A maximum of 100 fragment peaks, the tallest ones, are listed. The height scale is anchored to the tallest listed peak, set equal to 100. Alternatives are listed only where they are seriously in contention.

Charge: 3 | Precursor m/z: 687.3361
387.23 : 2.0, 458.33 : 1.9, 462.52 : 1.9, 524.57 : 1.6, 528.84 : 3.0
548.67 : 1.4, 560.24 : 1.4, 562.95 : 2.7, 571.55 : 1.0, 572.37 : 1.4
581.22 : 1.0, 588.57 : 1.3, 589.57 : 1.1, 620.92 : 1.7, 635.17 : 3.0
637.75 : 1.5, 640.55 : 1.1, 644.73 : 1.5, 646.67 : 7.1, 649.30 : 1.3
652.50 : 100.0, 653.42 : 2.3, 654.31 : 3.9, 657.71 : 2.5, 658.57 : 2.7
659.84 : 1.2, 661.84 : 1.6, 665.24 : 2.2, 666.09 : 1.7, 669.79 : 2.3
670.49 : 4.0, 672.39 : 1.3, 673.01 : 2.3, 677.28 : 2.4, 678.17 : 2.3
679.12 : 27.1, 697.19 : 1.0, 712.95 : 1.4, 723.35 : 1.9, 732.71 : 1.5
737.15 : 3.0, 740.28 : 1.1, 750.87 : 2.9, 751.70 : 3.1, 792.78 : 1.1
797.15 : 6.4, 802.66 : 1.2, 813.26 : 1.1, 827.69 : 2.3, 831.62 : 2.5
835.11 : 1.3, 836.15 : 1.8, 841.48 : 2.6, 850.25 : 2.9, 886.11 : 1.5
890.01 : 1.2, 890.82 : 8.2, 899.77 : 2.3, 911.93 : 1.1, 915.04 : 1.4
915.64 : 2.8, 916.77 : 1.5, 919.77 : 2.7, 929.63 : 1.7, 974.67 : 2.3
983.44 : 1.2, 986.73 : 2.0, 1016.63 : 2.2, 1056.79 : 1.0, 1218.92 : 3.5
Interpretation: (+57.02)-C(+57.02)IGAIAMTEPGAGSDLQGVR, probability 15% or C(+57.02)IGAIAMTE(+57.02)PGAGSDLQGVR, probability 10% or C(+57.02)IGAIAM(+57.02)TEPGAGSDLQGVR, probability 10%
What each peak is, taking the likeliest candidate:
831.62	y8
528.84	y11(2+)
679.12	b14-NH3(2+)

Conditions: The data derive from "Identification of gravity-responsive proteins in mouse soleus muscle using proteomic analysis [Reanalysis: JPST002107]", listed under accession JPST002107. Organism of origin: Mus musculus. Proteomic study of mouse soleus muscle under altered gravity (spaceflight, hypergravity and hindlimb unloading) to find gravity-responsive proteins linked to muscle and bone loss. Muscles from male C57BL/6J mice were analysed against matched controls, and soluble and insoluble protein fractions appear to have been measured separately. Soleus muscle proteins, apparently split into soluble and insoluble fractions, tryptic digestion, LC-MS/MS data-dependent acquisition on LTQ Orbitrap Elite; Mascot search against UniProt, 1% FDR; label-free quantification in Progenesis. The proteins had been digested by trypsin. Tandem mass spectra were obtained on LTQ Orbitrap Elite by means of CID fragmentation. Fragment masses are of low resolution, good to about 0.5 m/z.